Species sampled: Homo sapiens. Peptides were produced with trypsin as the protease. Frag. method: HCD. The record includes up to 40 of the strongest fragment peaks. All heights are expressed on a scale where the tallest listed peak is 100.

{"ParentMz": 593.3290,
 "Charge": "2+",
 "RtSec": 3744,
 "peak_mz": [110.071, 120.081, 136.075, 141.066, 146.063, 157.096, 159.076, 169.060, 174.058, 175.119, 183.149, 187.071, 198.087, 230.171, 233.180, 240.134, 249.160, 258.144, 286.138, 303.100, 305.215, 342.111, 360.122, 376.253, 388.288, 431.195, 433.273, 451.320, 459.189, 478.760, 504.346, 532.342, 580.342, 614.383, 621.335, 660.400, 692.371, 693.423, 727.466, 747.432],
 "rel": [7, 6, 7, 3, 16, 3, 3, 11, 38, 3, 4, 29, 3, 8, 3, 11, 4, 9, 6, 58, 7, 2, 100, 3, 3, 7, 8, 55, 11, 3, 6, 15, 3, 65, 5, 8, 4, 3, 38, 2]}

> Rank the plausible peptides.
(ac)-MEGVLYK(tmtpro)
Reliability: 0.99
Close rivals: n/a

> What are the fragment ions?
451.320 (y1 +K(tmtpro)); 614.383 (y2 +Y); 727.466 (y3 +L); 174.058 (b1 +(ac)-M); 303.100 (b2 +E); 360.122 (b3 +G); 459.189 (b4 +V); 342.111 (b3-18); 146.063 (a1); 431.195 (a4); 157.096 (GV internal); 159.076 (EG-28 internal); 169.060 (EG-18 internal); 187.071 (EG internal); 286.138 (EGV internal); 136.075 (immonium Y); 305.215 (cleaved tag)

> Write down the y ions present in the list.
y1, y2 and y3.

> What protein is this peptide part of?
Pleckstrin homology domain-containing family A member 3 (PLEKHA3, Q9HB20), residues 1 to 7 (not unique: other genes encoding it, 1).